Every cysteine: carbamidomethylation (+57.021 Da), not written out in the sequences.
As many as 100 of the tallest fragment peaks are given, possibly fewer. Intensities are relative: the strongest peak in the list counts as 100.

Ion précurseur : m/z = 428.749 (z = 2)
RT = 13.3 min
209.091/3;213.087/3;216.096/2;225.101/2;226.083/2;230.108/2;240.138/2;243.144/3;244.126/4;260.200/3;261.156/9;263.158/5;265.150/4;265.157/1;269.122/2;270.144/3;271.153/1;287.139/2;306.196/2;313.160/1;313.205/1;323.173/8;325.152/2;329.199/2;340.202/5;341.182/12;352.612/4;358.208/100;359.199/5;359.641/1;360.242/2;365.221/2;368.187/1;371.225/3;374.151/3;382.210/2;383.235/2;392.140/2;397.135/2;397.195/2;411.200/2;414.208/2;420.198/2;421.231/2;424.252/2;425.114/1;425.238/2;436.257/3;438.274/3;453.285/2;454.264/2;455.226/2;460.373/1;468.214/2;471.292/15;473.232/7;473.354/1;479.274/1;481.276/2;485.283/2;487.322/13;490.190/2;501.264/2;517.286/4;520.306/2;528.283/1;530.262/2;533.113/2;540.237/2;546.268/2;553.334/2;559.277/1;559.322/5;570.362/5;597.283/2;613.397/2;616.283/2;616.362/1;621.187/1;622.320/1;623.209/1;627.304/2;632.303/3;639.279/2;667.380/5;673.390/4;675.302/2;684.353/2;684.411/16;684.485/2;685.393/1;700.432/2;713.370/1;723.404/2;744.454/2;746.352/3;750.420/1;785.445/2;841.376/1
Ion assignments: {"261.156": "y2 +NK", "358.208": "y3 +P", "471.292": "y4 +I", "570.362": "y5 +V", "684.411": "y6 +N", "785.445": "y7 +T", "287.139": "b3 +ATN", "243.144": "y2-H2O", "244.126": "y2-NH3", "341.182": "y3-NH3", "453.285": "y4-H2O", "454.264": "y4-NH3", "553.334": "y5-NH3", "667.380": "y6-NH3", "269.122": "b3-H2O", "368.187": "b4-H2O", "481.276": "b5-H2O", "424.252": "int. NVIP"}
Proposed peptide: ATNVIPNK
How sure: 99%
Formula: C37H65N11O12 | Monoisotopic mass: 855.4814 Da | Explained intensity: 49% | Organism: Brucella abortus | Precursor neutral mass: 855.483 Da

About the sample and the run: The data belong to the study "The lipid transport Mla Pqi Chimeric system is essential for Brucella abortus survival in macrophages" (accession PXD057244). organism=Brucella abortus. Recorded for this sample: material: cell lysate; extract: Strep-tag affinity pull-down of MpcA (MagStrep XT beads). Proteolytic enzyme: trypsin. What were the spectra measured on? timsTOF Pro.